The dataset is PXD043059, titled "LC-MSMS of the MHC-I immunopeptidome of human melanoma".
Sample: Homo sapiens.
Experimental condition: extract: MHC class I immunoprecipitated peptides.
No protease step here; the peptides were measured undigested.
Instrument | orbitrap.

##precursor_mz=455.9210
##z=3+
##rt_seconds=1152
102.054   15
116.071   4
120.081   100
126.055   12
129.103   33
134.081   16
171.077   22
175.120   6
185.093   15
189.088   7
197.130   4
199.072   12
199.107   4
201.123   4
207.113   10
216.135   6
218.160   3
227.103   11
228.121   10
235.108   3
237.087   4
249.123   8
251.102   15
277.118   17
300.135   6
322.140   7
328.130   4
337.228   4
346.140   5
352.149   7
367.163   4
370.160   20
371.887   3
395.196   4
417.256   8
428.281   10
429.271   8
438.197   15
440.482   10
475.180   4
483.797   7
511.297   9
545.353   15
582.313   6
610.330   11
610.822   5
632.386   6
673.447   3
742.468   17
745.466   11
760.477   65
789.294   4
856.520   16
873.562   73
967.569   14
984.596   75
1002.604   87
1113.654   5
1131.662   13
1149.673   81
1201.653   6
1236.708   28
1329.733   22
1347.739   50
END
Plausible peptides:
1) ESFEISKKRNK, probability 99%
Modifications: none | Molecular formula: C59H100N18O19 | Matched intensity: 65% | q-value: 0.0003
Assigned peaks:
* 120.08 = immonium F
* 1002.60 = y8
* 1149.67 = y9
* 984.60 = y8-H2O
* 873.56 = y7
* 760.48 = y6
* 129.10 = y1-H2O
* 1236.71 = y10
* 277.12 = int(FE)
* 742.47 = y6-H2O
* 102.05 = a1
* 545.35 = y4
* 1131.66 = y9-H2O
* 199.07 = b2-H2O
* 610.33 = b10++
* 428.28 = y7-H2O++
* 207.11 = int(SF-CO)
* 249.12 = int(FE-CO)
* 417.26 = y3
* 189.09 = a2
* 216.14 = int(SK)
* 346.14 = b3-H2O
* 337.23 = y5++
* 201.12 = int(IS)
* 475.18 = b4-H2O
* 673.45 = y5
* 235.11 = int(SF)